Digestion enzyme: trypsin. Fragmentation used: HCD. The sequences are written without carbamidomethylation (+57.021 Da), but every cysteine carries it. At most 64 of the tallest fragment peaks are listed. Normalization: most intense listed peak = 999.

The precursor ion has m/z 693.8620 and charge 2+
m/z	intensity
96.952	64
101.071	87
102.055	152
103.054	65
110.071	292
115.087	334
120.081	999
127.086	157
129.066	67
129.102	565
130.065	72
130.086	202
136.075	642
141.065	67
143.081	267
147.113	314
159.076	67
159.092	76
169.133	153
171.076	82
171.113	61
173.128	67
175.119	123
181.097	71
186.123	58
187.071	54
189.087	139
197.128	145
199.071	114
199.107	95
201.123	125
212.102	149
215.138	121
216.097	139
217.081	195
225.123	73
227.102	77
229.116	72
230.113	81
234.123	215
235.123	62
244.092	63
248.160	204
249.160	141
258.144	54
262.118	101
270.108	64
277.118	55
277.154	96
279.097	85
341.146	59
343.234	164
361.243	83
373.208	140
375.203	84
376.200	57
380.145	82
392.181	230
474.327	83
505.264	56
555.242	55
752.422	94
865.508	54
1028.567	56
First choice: AASEYLYDLLTK
Match confidence: about even, 50%
Next best: AASEYLYDILTK (about even, 50%)
Assigned peaks under the best match: 102.06 = immonium E; 115.09 = a2; 129.10 = y1-H2O; 130.09 = y1-NH3; 136.08 = immonium Y; 143.08 = b2; 147.11 = y1; 212.10 = b3-H2O; 230.11 = b3; 248.16 = y2; 341.15 = b4-H2O; 343.23 = y3-H2O; 361.24 = y3; 380.15 = int SEY; 392.18 = int LYD; 474.33 = y4; 505.26 = int LYDL; 555.24 = int YLYD; 752.42 = y6; 865.51 = y7; 1028.57 = y8